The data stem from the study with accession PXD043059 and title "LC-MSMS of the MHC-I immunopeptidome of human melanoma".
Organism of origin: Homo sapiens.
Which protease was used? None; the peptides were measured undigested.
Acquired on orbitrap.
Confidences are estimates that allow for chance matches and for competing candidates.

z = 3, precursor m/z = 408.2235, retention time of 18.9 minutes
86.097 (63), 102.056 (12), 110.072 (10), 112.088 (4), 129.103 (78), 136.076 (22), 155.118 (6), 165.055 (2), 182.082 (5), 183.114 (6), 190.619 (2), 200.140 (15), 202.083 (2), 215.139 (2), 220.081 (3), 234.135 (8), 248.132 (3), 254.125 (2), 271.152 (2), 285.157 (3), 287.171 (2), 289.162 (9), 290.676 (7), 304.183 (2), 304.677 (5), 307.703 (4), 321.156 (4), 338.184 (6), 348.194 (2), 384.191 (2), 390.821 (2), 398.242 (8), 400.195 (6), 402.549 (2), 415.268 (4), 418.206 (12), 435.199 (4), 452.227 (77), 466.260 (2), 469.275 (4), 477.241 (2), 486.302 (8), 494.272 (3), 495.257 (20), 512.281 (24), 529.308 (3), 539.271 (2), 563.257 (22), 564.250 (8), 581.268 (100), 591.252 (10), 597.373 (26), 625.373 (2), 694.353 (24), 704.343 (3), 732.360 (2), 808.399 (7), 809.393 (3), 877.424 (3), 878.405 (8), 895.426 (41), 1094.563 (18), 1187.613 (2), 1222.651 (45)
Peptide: KAKSNLENRY - 99%
PTMs: none
Formula: C52H87N17O17
Calculated monoisotopic mass: 1221.6466 Da
Error: +1.7 ppm
Cleavages seen: 9 of 9
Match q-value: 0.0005
Protein match: Dynein regulatory complex protein 9 (IQCG, Q9H095)
Protein positions: 259-268
Taxon: Homo sapiens
Observed mass: 1221.649 Da
Stretches of unproven order: none
Explained peaks: 182.082 is y1+, 338.184 is y2+, 452.227 is y3+, 581.268 is y4+, 694.353 is y5+, 808.399 is y6+, 895.426 is y7+, 1094.563 is y9+, 200.140 is b2+, 415.268 is b4+, 529.308 is b5+, 321.156 is y2-NH3+, 435.199 is y3-NH3+, 563.257 is y4-H2O+, 877.424 is y7-H2O+, 878.405 is y7-NH3+, 539.271 is y9-NH3++, 183.114 is b2-NH3+, 398.242 is b4-NH3+, 512.281 is b5-NH3+, 625.373 is b6-NH3+, 402.549 is precursor-NH3+++, 1222.651 is precursor+, 202.083 is internal SN, 271.152 is internal NR, 287.171 is internal AKS, 400.195 is internal ENR, 86.097 is Imm-L/I, 102.056 is Imm-E, 112.088 is Imm-R-NH3, 136.076 is Imm-Y